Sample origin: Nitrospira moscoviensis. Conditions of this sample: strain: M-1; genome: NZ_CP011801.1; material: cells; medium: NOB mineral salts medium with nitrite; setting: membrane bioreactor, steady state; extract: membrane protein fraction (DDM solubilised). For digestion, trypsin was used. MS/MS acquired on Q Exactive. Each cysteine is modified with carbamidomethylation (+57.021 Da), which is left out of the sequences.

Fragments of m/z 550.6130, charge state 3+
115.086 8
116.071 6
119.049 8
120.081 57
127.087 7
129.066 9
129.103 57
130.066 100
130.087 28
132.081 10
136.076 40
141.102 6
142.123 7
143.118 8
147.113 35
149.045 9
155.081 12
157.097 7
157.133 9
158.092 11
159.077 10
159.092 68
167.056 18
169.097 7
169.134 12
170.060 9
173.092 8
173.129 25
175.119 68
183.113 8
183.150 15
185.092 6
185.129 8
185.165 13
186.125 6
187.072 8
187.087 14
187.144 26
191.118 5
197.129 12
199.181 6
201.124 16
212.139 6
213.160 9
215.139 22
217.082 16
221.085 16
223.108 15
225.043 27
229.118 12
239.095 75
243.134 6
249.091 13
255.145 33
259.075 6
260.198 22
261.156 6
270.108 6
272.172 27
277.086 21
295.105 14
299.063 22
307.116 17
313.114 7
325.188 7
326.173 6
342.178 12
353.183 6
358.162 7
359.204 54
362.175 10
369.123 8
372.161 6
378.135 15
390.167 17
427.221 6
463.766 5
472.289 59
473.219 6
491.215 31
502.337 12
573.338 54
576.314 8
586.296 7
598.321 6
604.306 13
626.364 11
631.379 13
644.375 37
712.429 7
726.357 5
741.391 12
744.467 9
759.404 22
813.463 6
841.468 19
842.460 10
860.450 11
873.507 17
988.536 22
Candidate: LTM(+15.99)EIWTDATISPR
Posterior probability: 99%
Modifications: oxidation on M3
Molecular formula: C72H116N18O24S
Calculated monoisotopic mass: 1648.8131 Da
Share of listed intensity explained: 37%
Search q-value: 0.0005
Source protein: DNA-directed RNA polymerase subunit alpha (rpoA, A0A0K2G9L2)
Marked peaks:
- imm W, 159.092
- y1, 175.119
- y4, 472.289
- y5, 573.338
- y3, 359.204
- y6, 644.375
- y2-NH3, 255.145
- b4, 491.215
- y2, 272.172
- a2, 187.144
- y7, 759.404
- b2, 215.139
- internal M(+15.99)EI, 390.167
- internal TM(+15.99)E, 378.135
- b5, 604.306
- y7-H2O, 741.391
- b2-H2O, 197.129
- y3-NH3, 342.178
- y8, 860.450
- y1-NH3, 158.092
- y6-H2O, 626.364
- b3, 362.175
- b5-H2O, 586.296
- b4-CH4SO, 427.221
- internal M(+15.99)EI-H2O, 372.161